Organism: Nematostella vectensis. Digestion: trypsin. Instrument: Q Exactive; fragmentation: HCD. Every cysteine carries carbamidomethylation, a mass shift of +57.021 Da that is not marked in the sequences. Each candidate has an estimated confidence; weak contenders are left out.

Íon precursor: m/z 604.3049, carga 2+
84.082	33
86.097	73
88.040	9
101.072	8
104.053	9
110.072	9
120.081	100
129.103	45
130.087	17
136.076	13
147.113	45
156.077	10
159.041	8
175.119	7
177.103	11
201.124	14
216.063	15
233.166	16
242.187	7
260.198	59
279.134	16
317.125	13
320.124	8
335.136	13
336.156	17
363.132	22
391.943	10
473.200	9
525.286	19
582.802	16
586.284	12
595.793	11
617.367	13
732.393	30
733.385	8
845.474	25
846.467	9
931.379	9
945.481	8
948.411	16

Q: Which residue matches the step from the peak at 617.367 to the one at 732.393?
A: Gap: 115.026 | Match: aspartate (D) | Residue mass: 115.027

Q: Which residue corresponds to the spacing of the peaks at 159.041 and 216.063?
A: Gap of 57.022 observed, consistent with residue mass 57.021 for glycine (G).

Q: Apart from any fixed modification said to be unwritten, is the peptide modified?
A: Yes, record carbamylation on the N-terminus.

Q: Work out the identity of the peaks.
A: 120.081 (immonium F), 86.097 (immonium L/I), 260.198 (y2), 129.103 (y1-H2O), 147.113 (y1), 84.082 (immonium K-NH3), 732.393 (y6), 845.474 (y7), 363.132 (b3), 525.286 (y9(2+)), 130.087 (y1-NH3), 948.411 (b8), 216.063 (b2), 335.136 (a3), 617.367 (y5), 595.793 (p-NH3(2+)), 931.379 (b8-NH3), 473.200 (internal-DKND), 88.040 (immonium D), 159.041 (b1), 242.187 (y2-H2O)

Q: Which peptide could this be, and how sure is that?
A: (+43.01)-DGFIDKNDLK [fairly confident]

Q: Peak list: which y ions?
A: y1, y2, y5, y6, y7 and y9.